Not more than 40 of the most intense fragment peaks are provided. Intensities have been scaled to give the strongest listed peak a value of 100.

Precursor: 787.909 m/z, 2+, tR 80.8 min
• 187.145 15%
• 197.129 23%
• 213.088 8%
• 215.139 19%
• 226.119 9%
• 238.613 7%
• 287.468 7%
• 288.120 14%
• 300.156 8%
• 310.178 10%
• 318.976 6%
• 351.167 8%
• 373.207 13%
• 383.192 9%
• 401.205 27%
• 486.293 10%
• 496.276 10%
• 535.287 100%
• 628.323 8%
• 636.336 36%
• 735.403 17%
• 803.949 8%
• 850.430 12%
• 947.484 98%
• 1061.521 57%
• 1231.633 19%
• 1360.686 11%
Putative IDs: {"LTEGINPDVTPQYK": "99%"}
Formula: C70H111N17O24
Bonds covered: 10 of 13
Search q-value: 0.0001
From protein: Ubiquinone biosynthesis protein COQ9, mitochondrial (COQ9, Q05779)
Taxon: Saccharomyces cerevisiae
Measured neutral mass: 1573.803 Da
Order not shown by the fragments: L1-T2, P11-Q12, Y13-K14
Marked peaks: 187.145 (a2), 197.129 (b2-H2O), 213.088 (internal PD), 215.139 (b2), 226.119 (internal PQ), 288.120 (internal TEG), 300.156 (internal EGI), 310.178 (y2), 373.207 (a4), 383.192 (b4-H2O), 401.205 (b4), 496.276 (b5-H2O), 535.287 (y4), 628.323 (b6), 636.336 (y5), 735.403 (y6), 850.430 (y7), 947.484 (y8), 1061.521 (y9), 1231.633 (y11), 1360.686 (y12)

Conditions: Sampled organism(s): Saccharomyces cerevisiae. The sample: material: mitochondria. Protease: trypsin. These spectra were measured on Orbitrap Exploris 480.